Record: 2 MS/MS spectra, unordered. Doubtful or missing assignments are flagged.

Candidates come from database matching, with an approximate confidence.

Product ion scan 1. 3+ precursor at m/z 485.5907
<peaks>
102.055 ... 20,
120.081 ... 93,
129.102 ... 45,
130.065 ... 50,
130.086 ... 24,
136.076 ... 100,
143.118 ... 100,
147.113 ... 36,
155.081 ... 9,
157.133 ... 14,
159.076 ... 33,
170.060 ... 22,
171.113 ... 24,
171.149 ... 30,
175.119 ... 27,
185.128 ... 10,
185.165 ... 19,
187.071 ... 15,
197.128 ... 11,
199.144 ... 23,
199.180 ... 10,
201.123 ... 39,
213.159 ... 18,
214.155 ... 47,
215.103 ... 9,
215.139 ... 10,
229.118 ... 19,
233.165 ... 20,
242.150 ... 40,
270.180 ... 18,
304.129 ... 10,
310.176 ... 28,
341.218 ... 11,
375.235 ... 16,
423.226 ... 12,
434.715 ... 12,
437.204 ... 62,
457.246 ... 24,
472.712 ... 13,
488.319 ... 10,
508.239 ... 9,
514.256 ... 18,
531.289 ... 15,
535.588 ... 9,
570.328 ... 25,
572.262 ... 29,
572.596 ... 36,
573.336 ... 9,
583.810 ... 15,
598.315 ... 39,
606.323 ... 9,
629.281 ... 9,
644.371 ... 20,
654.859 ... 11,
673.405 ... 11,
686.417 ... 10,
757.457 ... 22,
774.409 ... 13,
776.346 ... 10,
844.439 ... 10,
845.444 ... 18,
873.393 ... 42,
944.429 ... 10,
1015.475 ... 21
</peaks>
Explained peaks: 175.119 y1 +R, 514.256 y4 +HMA, 629.281 y5 +D, 776.346 y6 +F, 873.393 y7 +P, 437.204 y7^2+, 944.429 y8 +A, 1015.475 y9 +A, 508.239 y9^2+, 171.113 b1 +(cam)-L, 242.150 b2 +A, 341.218 b3 +V, 143.118 a1, 214.155 a2, 270.180 AVV internal, 120.081 imm F
Suggested sequence: (cam)-LAVVAAPFDHMAR - likely, 80% / none of these - unlikely, 20%

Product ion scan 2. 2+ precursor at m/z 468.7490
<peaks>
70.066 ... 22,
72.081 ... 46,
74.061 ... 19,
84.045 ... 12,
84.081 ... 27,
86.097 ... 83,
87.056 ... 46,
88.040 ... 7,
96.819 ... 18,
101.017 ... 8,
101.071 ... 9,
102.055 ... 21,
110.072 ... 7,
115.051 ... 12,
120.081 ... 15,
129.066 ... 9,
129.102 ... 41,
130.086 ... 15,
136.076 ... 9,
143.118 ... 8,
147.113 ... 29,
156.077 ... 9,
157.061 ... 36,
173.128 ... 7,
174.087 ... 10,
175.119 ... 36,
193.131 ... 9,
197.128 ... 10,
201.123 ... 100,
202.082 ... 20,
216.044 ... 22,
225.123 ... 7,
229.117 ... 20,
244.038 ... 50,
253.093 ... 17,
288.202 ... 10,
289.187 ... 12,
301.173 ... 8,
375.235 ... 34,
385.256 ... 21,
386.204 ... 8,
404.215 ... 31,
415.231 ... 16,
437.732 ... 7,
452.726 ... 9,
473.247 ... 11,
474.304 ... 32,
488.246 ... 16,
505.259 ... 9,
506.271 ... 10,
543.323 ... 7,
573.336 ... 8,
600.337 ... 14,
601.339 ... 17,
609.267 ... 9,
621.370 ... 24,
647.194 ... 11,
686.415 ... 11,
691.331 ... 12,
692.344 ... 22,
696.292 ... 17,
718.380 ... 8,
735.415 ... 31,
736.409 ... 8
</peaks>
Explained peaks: 175.119 y1 +R, 375.235 y3 +TV, 474.304 y4 +V, 621.370 y5 +F, 735.415 y6 +N, 115.051 b1 +(cam)-G, 202.082 b2 +S, 87.056 a1, 174.087 a2, 72.081 imm V, 74.061 imm T, 120.081 imm F
Suggested sequence: (cam)-GSNFVTVR - likely, 80% / none of these - unlikely, 20%

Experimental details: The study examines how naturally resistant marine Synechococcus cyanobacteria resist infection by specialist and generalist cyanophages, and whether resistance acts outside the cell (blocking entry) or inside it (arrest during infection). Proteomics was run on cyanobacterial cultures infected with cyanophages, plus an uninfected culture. Sample details: organism: Synechococcus; treatment: uninfected. Enzyme: trypsin. Instrument: Q Exactive (fragmentation by HCD).